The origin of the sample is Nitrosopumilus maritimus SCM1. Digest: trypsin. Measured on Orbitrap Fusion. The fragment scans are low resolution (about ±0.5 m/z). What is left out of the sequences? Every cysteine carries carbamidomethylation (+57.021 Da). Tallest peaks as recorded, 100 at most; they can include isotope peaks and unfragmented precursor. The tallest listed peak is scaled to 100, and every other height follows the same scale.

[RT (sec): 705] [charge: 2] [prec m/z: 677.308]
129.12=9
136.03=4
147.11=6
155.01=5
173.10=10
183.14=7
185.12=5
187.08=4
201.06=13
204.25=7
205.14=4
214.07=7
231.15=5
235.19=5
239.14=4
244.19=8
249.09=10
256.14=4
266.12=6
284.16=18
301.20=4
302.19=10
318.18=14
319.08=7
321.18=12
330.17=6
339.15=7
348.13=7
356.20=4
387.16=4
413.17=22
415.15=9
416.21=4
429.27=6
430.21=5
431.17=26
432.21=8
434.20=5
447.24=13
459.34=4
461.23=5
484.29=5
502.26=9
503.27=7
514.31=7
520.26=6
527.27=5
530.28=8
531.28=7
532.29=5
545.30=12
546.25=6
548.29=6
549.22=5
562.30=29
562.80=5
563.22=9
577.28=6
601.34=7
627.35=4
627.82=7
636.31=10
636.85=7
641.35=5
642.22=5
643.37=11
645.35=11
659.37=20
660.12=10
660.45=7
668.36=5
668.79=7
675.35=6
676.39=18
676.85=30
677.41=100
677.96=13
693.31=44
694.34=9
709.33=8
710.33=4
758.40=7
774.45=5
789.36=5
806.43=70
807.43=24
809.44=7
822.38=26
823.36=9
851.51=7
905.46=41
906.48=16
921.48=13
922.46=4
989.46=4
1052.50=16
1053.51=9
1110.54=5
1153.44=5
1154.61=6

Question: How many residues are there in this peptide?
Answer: 12 residues long.

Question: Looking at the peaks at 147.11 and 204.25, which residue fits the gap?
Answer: The gap equals 57.14 and corresponds to glycine (G), which has a residue mass of 57.02.

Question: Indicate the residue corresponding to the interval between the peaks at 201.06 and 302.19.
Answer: The two peaks differ by 101.13; this matches threonine (T), residue mass 101.05.

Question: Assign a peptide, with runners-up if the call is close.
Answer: EATM(+15.99)VLMDENGK, fairly confident, 90%; else EATMVLM(+15.99)DENGK, doubtful, 10%

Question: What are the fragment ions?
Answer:
mz,ion
129.12,y1-H2O+
147.11,y1+
173.10,a2+
183.14,b2-H2O+
187.08,y2-NH3+
201.06,b2+
204.25,y2+
284.16,b3-H2O+
301.20,y3-NH3+
302.19,b3+
318.18,y3+
429.27,y4-H2O+
431.17,b4-H2O+
447.24,y4+
520.26,a5+
530.28,b5-H2O+
548.29,b5+
562.30,y5+
577.28,y10++
643.37,b6-H2O+
668.36,prec-H2O++
693.31,y6+
694.34,y6+ M+1
774.45,b7-H2O+
789.36,y7-NH3+
806.43,y7+
807.43,y7+ M+1
905.46,y8+
906.48,y8+ M+1
1052.50,y9+
1053.51,y9+ M+1
1153.44,y10+

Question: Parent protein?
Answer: Exosome complex component Rrp41 (rrp41, A9A5C9), residues 5 to 16.

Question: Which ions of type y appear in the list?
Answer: y1, y2, y3, y4, y5, y6, y7, y8, y9 and y10.

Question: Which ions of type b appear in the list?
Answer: b2, b3 and b5.